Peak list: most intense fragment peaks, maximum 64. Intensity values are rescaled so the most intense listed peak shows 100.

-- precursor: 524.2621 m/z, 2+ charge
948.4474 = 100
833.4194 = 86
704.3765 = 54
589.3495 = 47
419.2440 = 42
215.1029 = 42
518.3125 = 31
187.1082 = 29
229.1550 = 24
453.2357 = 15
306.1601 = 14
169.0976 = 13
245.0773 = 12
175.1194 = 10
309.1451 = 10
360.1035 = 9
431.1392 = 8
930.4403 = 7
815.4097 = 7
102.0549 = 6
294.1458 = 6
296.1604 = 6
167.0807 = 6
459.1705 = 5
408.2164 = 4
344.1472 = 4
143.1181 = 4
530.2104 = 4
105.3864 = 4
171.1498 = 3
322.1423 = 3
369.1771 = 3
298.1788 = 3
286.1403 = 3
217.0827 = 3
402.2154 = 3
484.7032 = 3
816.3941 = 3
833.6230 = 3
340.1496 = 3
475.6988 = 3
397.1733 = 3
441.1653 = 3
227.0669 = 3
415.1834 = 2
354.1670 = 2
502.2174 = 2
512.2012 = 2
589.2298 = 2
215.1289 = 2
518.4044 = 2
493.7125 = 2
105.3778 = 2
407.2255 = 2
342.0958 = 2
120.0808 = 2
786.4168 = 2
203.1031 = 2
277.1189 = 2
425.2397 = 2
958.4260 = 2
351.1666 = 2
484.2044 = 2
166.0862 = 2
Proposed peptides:
#1 VDEDAVLMR [99%]
Molecular formula: C43H74N12O16S
Theoretical neutral mass: 1046.5066 Da
Protein: DRTGG domain-containing protein (SAMN02745218_00463, A0A1M4UBI2)
Position in protein: 48-56
Stretches of unproven order: none
What each peak is: E immonium at 102.0549 | y1 at 175.1194 | a2 at 187.1082 | b2 at 215.1029 | int. DE-28 at 217.0827 | int. DE-18 at 227.0669 | int. DE at 245.0773 | int. DAV at 286.1403 | y2 at 306.1601 | int. DED-18 at 342.0958 | b3 at 344.1472 | int. DED at 360.1035 | y3-17 at 402.2154 | int. EDAV at 415.1834 | y3 at 419.2440 | int. DEDA at 431.1392 | b4-18 at 441.1653 | b4 at 459.1705 | a5 at 502.2174 | b5-18 at 512.2012 | y4 at 518.3125 | b5 at 530.2104 | y5 at 589.3495 | y6 at 704.3765 | y7-18 at 815.4097 | y7-17 at 816.3941 | y7 at 833.4194 | y8-18 at 930.4403 | y8 at 948.4474

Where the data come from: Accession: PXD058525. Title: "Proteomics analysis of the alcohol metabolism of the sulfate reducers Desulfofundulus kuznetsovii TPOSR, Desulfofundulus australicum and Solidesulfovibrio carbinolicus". The sample: organism: Desulfofundulus kuznetsovii; strain: TPOSR; material: cells; genotype: wild type; treatment: electron donor: butanol; dose: 5 mM; medium: sulfate basal medium with cobalt and vitamin B12; time: mid-exponential phase; setting: 55 °C. Proteolysis: trypsin. The mass spectrometer used was Orbitrap Exploris 480, with HCD as the fragmentation method.